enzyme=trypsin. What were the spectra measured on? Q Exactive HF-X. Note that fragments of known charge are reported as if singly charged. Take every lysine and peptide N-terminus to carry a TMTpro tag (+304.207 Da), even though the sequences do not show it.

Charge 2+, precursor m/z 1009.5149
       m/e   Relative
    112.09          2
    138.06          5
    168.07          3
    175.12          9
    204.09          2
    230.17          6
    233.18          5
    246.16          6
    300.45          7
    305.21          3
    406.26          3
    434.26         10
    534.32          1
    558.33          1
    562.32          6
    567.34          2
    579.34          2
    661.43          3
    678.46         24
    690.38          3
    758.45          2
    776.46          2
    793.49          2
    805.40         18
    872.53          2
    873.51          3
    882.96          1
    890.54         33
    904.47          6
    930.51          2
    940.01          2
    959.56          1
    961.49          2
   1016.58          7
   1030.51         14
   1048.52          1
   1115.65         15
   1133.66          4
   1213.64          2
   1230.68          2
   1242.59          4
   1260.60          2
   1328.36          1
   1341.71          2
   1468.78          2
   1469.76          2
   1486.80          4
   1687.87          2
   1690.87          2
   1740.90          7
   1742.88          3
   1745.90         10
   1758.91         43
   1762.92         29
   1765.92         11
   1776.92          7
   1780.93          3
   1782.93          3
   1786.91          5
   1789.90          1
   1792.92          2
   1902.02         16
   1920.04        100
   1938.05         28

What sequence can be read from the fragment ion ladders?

With m/z 1009.5149 and charge 2+, the precursor has a neutral mass of 2017.015 Da.

Take water plus a proton (19.018) as the start and read the y series from the C-terminus:
y1 175.12: +156.10 = R
y2 246.16: +71.04 = A
y3 678.46: +432.30 = K(+304.21)
y4 793.49: +115.03 = D
y5 890.54: +97.05 = P
What remains between the final y ion and the whole peptide (MH+)? 1127.48 = a gap of unknown composition

b series (read from the N-terminus; start 1.007, a proton):
b1 434.26: +433.25 = E with the terminal +304.21
b2 562.32: +128.06 = Q
b3 690.38: +128.06 = Q
b4 805.40: +115.02 = D
b5 904.47: +99.07 = V
b6 961.49: +57.02 = G

Between the cleavages of b 961.49 and y 890.54, by the precursor mass: 167.00 = S(+79.97)

The peptide matched here is EQQDVGS(ph)PDKAR; its mass is calculated as 2017.013 Da.

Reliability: confident, 99%
Annotated peaks:
890.54	y5
678.46	y3
805.40	b4
1115.65	y8-H3PO4
1030.51	b7-H3PO4
434.26	b1
175.12	y1
1016.58	y7-H3PO4
904.47	b5
246.16	y2
562.32	b2
1242.59	b9-H3PO4
1486.80	y11-H3PO4
305.21	intact tag
661.43	y3-NH3
690.38	b3
406.26	a1
873.51	y5-NH3
1230.68	y9-H3PO4
961.49	b6
872.53	y5-H2O
112.09	imm(R-NH3)
776.46	y4-NH3
793.49	y4
534.32	a2
558.33	y8-H3PO4²⁺
959.56	y6-H3PO4